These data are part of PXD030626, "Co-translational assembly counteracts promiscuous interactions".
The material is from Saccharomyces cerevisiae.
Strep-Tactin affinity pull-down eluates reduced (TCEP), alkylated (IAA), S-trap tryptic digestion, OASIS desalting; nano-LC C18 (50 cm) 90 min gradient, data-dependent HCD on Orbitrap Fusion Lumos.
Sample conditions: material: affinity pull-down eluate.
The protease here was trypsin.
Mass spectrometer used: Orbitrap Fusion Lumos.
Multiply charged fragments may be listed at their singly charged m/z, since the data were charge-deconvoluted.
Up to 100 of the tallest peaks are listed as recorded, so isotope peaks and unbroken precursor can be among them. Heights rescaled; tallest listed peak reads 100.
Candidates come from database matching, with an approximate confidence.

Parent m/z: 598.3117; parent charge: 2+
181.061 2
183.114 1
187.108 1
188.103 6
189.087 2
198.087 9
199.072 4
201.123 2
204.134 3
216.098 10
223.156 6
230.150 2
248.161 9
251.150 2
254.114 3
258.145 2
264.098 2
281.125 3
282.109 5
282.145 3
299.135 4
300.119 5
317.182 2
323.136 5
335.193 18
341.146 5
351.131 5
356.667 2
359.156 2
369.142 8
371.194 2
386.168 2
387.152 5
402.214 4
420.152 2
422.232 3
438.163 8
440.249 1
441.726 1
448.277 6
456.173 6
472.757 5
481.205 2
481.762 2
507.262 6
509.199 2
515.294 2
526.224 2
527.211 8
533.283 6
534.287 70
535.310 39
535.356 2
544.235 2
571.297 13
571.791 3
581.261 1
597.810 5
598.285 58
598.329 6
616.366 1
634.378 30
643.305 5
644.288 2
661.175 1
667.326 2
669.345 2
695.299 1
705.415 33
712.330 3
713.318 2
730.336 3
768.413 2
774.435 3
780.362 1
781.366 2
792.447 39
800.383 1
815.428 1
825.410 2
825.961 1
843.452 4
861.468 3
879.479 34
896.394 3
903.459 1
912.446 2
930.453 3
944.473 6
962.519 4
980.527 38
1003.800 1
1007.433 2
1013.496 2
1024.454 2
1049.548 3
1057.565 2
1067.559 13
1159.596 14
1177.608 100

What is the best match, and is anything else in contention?
QSTSSAVSLSTK
Probability correct: 0.99

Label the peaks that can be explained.
* 534.287 = y11^2
* 535.310 = y5
* 792.447 = y8
* 980.527 = y10
* 879.479 = y9
* 705.415 = y7
* 634.378 = y6
* 335.193 = y3
* 1067.559 = y11
* 216.098 = b2
* 248.161 = y2
* 198.087 = b2-H2O
* 448.277 = y4
* 188.103 = a2
* 387.152 = b4-NH3
* 643.305 = b7-H2O
* 300.119 = b3-NH3
* 299.135 = b3-H2O
* 962.519 = y10-H2O
* 199.072 = b2-NH3
* 730.336 = b8-H2O
* 930.453 = b10-H2O
* 774.435 = y8-H2O
* 1049.548 = y11-H2O
* 861.468 = y9-H2O
* 258.145 = SAV internal
* 544.235 = b6-H2O
* 317.182 = y3-H2O
* 644.288 = b7-NH3
* 386.168 = b4-H2O
* 201.123 = SL internal
* 189.087 = ST internal
* 481.762 = y10-H2O^2
* 230.150 = y2-H2O
* 183.114 = SL-H2O internal
* 616.366 = y6-H2O
* 187.108 = VS internal

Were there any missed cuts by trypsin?
The peptide contains none.

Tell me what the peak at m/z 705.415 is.
The signal at m/z 705.415 is annotated y7: the last 7 residues (AVSLSTK), charge 1+.

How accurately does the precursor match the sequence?
Calc. m/z 598.3119, error -0.3 ppm.